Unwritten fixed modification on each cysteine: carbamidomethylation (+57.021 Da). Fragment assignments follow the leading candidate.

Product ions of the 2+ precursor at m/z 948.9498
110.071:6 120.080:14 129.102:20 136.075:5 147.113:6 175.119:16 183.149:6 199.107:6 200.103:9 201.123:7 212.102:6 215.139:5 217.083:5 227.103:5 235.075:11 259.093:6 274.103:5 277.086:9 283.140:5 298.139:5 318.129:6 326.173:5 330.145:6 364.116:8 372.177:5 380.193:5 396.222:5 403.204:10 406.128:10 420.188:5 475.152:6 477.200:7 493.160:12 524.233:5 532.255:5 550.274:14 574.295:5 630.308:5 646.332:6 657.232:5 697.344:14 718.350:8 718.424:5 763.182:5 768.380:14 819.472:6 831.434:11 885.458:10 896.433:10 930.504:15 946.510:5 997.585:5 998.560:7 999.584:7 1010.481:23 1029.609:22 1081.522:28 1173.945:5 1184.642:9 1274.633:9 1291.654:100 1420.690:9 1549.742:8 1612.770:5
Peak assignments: 175.119 -> y1; 403.204 -> y3; 550.274 -> y4; 697.344 -> y5; 768.380 -> y6; 896.433 -> y7; 1010.481 -> y8; 1081.522 -> y9; 1291.654 -> y11; 646.332 -> y11++; 1420.690 -> y12; 1549.742 -> y13; 201.123 -> b2; 477.200 -> b4; 1274.633 -> y11-NH3; 330.145 -> b3-H2O; 199.107 -> internal EP-CO; 200.103 -> internal QA; 227.103 -> internal EP; 235.075 -> internal SM[+15.9949]; 259.093 -> internal EE; 277.086 -> internal M[+15.9949]E; 364.116 -> internal SM[+15.9949]E; 396.222 -> internal PLAN; 406.128 -> internal M[+15.9949]EE; 493.160 -> internal SM[+15.9949]EE; 120.080 -> immonium F
Sequence: ISM[+15.9949]EEPLANQAFFNNR [almost certain]
Elemental formula: C82H125N23O27S | Monoisotopic mass: 1895.8836 Da | Precursor mass error: +0.8 ppm | Matched intensity: 59% | Bonds covered: 12 of 15 | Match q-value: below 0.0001

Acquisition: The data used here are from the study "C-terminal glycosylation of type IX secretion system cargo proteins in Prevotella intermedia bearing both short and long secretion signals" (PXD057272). Sample organism: Prevotella intermedia ATCC 25611 = DSM 20706. Sample conditions: strain: ATCC 25611; medium: brain-heart infusion and tryptic soy broth with hemin, vitamin K and cysteine; time: 24 h growth. Proteolytic enzyme: trypsin. The mass spectrometer used for acquisition was Orbitrap Fusion Lumos.